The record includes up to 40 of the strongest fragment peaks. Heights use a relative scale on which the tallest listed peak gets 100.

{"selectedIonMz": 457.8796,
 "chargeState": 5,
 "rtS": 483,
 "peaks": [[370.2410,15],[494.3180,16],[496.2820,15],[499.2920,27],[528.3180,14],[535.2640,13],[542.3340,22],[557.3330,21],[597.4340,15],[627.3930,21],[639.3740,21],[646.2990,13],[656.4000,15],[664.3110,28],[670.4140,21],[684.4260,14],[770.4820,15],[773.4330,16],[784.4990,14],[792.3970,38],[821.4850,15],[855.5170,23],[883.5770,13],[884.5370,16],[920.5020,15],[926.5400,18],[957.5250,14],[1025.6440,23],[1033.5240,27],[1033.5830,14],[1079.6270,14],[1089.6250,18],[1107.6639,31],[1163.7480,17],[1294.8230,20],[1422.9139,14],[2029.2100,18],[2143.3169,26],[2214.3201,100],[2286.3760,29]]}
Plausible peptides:
#1 AGKLKDKGKVKVIKKEGKTTE	0.90
Molecular formula: C101H185N29O30; Calculated mass: 2284.3842 Da; Error: -9.9 ppm; Share of listed intensity explained: 39%; Bond coverage: 9 of 20; Protein match: Microtubule-associated protein 1B (Map1b, P15205); Location: 770-790; Protein's organism: Rattus norvegicus; Observed mass: 2284.362 Da
Annotated peaks: b4 (370.2410), y5 (535.2640), y17^3 (639.3740), y6-H2O (646.2990), y6 (664.3110), y7 (792.3970), y8 (920.5020), b10 (1025.6440), y9 (1033.5830), y20^2 (1107.6639), y18 (2029.2100), y20 (2214.3201)

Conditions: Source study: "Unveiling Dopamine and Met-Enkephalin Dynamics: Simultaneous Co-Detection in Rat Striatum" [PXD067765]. The sample was obtained from Rattus norvegicus. The sample: material: striatal slice releasate; extract: C18 microbead capture. Which protease was used? None; the peptides were measured undigested. The instrument used was timsTOF Pro 2.